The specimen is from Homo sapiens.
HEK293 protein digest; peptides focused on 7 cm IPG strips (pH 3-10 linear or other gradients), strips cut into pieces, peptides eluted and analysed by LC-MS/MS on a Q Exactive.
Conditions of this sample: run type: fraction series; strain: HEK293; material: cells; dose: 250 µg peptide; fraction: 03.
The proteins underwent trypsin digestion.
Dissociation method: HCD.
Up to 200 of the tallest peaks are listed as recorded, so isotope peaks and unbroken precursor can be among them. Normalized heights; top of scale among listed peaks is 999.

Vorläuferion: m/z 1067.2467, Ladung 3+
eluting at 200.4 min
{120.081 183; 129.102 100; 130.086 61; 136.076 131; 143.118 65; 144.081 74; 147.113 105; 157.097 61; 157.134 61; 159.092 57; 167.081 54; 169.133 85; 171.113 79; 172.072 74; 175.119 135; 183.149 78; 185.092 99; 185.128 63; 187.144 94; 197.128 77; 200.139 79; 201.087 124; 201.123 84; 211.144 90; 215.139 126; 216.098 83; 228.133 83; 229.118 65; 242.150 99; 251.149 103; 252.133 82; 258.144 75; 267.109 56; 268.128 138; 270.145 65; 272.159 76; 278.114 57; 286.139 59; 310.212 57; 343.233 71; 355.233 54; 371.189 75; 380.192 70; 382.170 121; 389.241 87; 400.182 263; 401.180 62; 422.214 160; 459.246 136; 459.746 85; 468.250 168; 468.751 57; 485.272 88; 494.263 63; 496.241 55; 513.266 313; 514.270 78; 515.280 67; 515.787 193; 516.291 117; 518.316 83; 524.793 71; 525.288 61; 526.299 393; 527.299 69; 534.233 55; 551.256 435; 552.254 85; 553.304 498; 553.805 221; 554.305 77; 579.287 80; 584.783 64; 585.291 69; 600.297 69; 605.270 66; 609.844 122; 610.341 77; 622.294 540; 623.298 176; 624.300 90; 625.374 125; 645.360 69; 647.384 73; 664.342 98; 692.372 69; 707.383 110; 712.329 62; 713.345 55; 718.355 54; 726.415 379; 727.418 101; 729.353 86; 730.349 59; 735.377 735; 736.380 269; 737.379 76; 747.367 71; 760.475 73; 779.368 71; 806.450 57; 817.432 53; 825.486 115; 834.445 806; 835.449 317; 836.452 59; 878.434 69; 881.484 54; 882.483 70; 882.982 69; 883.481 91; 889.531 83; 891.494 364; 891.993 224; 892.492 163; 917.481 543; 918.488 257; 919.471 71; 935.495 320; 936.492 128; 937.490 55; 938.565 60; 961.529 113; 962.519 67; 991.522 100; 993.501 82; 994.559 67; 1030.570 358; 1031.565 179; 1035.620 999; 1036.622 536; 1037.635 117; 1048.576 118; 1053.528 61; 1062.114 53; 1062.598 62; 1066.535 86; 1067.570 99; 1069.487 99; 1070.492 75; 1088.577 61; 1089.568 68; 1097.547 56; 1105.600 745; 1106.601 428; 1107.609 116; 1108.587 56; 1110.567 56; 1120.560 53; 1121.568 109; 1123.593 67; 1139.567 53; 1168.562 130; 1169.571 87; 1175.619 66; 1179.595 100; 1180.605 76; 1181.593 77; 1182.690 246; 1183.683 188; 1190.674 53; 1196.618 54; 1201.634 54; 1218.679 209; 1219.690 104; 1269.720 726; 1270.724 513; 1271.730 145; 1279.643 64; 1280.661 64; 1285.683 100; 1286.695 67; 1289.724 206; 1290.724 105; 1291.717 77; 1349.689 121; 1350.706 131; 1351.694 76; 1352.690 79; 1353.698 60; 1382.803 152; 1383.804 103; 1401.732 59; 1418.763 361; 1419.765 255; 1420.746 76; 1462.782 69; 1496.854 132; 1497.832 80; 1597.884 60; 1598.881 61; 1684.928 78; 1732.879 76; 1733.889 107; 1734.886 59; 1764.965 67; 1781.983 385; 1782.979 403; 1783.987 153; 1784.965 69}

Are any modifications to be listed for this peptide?
Yes - carbamylation on the N-terminus.

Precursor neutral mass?
The calculation (m/z − 1.00728) × 3 returns 3198.718 Da.

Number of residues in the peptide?
29 amino acid residues.

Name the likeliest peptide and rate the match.
- (+43.01)-QLHEAIVTLGLAEPSTNISFPLVTVHLEK, 99%

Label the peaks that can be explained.
120.081 F immonium | 129.102 y1-H2O+ | 130.086 y1-NH3+ | 143.118 int(LG-CO) | 147.113 y1+ | 157.097 int(PS-CO) | 157.134 int(AI-CO) | 167.081 int(PS-H2O) | 171.113 int(LG) | 172.072 b1+ | 183.149 int(PL-CO) | 185.092 int(PS) | 185.128 int(AI) | 187.144 int(TL-CO) | 197.128 int(TL-H2O) | 200.139 int(NI-CO) | 201.087 int(EA) | 201.123 int(VT) | 211.144 int(PL) | 215.139 int(TL) | 216.098 int(TN) | 228.133 int(NI) | 242.150 int(GLA) | 251.149 int(LH) | 258.144 y2-H2O+ | 267.109 int(HE) | 268.128 b2-NH3+ | 272.159 int(TLG) | 286.139 int(PST) | 310.212 int(PLV) | 355.233 int(LGLA) | 380.192 int(LHE) | 389.241 y3+ | 400.182 int(PSTN) | 422.214 b3+ | 459.246 b8-H2O++ | 459.746 b8-H2O++ M+1 | 468.250 b8++ | 468.751 b8++ M+1 | 513.266 int(PSTNI) | 514.270 int(PSTNI) M+1 | 515.787 b9-H2O++ | 516.291 b9-H2O++ M+1 | 518.316 y9++ | 524.793 b9++ | 526.299 y4+ | 527.299 y4+ M+1 | 534.233 b4-NH3+ | 551.256 b4+ | 553.304 b10++ | 553.805 b10++ M+1 | 554.305 b10++ M+2 | 600.297 int(PSTNIS) | 605.270 b5-NH3+ | 609.844 b11++ | 610.341 b11++ M+1 | 622.294 b5+ | 623.298 b5+ M+1 | 624.300 b5+ M+2 | 625.374 y5+ | 645.360 b12++ | 647.384 int(PLVTVH) | 707.383 a6+ | 718.355 b6-NH3+ | 726.415 y6+ | 727.418 y6+ M+1 | 735.377 b6+ | 736.380 b6+ M+1 | 737.379 b6+ M+2 | 806.450 a7+ | 825.486 y7+ | 834.445 b7+ | 835.449 b7+ M+1 | 836.452 b7+ M+2 | 882.483 y16-H2O++ | 882.982 y16-H2O++ M+1 | 883.481 y16-H2O++ M+2 | 891.494 y16++ | 891.993 y16++ M+1 | 892.492 y16++ M+2 | 917.481 b8-H2O+ | 918.488 b8-H2O+ M+1 | 935.495 b8+ | 936.492 b8+ M+1 | 937.490 b8+ M+2 | 938.565 y8+ | 991.522 y18++ | 1030.570 b9-H2O+ | 1031.565 b9-H2O+ M+1 | 1035.620 y9+ | 1036.622 y9+ M+1 | 1048.576 b9+ | 1088.577 b10-NH3+ | 1105.600 b10+ | 1106.601 b10+ M+1 | 1107.609 b10+ M+2 | 1182.690 y10+ | 1218.679 b11+ | 1219.690 b11+ M+1 | 1269.720 y11+ | 1270.724 y11+ M+1 | 1271.730 y11+ M+2 | 1289.724 b12+ | 1290.724 b12+ M+1 | 1291.717 b12+ M+2 | 1382.803 y12+ | 1383.804 y12+ M+1 | 1401.732 b13-NH3+ | 1418.763 b13+ | 1419.765 b13+ M+1 | 1462.782 b27++ | 1496.854 y13+ | 1597.884 y14+ | 1598.881 y14+ M+1 | 1684.928 y15+ | 1764.965 y16-NH3+ | 1781.983 y16+ | 1782.979 y16+ M+1 | 1783.987 y16+ M+2